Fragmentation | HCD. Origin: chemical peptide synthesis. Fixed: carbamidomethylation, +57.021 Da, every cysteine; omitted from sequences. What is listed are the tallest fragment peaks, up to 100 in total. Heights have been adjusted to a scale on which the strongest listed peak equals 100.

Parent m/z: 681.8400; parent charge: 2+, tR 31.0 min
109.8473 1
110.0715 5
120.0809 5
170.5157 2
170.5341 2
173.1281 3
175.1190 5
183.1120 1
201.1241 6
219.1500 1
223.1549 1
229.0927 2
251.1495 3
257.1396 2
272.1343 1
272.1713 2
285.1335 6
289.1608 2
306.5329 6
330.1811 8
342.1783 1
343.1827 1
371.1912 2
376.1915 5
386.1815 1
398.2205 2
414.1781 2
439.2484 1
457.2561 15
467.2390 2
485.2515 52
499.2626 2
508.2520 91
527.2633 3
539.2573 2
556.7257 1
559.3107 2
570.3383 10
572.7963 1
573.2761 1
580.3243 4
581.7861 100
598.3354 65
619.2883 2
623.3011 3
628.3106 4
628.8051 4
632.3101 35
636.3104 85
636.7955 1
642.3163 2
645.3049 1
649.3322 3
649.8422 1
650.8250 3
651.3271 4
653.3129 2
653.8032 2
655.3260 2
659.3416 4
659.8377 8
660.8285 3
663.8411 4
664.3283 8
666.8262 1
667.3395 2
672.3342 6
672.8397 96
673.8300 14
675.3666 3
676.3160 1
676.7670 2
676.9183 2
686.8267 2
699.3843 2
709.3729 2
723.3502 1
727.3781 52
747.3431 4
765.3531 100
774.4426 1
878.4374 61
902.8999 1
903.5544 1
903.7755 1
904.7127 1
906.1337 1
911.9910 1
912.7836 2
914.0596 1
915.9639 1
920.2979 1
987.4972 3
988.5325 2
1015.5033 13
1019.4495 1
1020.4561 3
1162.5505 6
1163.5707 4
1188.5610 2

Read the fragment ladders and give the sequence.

Neutral mass 1361.665 Da (precursor m/z 681.8400, 2+).

From a start of water plus a proton (19.018), the y ions read from the C-terminal end:
y1 175.1190: +156.1012 = R
y2 289.1608: +114.0418 = N
y3 376.1915: +87.0307 = S
y4 539.2573: +163.0658 = Y
y5 636.3104: +97.0531 = P
y6 765.3531: +129.0427 = E
y7 878.4374: +113.0843 = L/I
y8 1015.5033: +137.0659 = H
Between the last y ion and the whole peptide (MH+): 347.17 = a gap, left open

b fragments, read from the N-terminus, starting with one proton (1.007):
b2 201.1241: +200.1168 = a gap, perhaps L/I + S, or T + V
b4 485.2515: +284.1274 = a gap, perhaps F + H
b5 598.3354: +113.0839 = L/I
b6 727.3781: +129.0427 = E
b8 987.4972: +260.1191 = a gap, perhaps L/I + M(+15.99), or P + Y
b10 1188.5610: +201.0638 = a gap, perhaps N + S
Last b ion to whole peptide (MH+, less water): 156.10 = R

The complement of y 1015.5033 lies 147.05 from b 201.1241: F

The steps fix [200.1168]FHLEPYSNR, where a mass stands for residues that they leave open. Leu and Ile weigh the same, so both are written L.

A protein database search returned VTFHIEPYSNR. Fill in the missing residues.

200.1168 = VT (calculated 200.116)
Its calculated mass is 1361.673 Da, and the precursor gives 1361.665.

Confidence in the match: good
What each peak is: 110.0715 [imm(H)], 120.0809 [imm(F)], 173.1281 [a2], 175.1190 [y1], 183.1120 [b2-18], 201.1241 [b2], 223.1549 [internal HI-28], 251.1495 [internal HI], 257.1396 [internal FH-28], 272.1343 [y2-17], 285.1335 [internal FH], 289.1608 [y2], 330.1811 [b3-18], 376.1915 [y3], 386.1815 [internal TFH], 398.2205 [internal FHI], 457.2561 [a4], 467.2390 [b4-18], 485.2515 [b4], 508.2520 [y8(2+)], 527.2633 [internal FHIE], 539.2573 [y4], 570.3383 [a5], 573.2761 [y9-17(2+)], 580.3243 [b5-18], 581.7861 [y9(2+)], 598.3354 [b5], 619.2883 [y5-17], 623.3011 [y10-18(2+)], 632.3101 [y10(2+)], 636.3104 [y5], 672.8397 [p-18(2+)], 699.3843 [a6], 709.3729 [b6-18], 727.3781 [b6], 747.3431 [y6-18], 765.3531 [y6], 878.4374 [y7], 987.4972 [b8], 1015.5033 [y8], 1188.5610 [b10]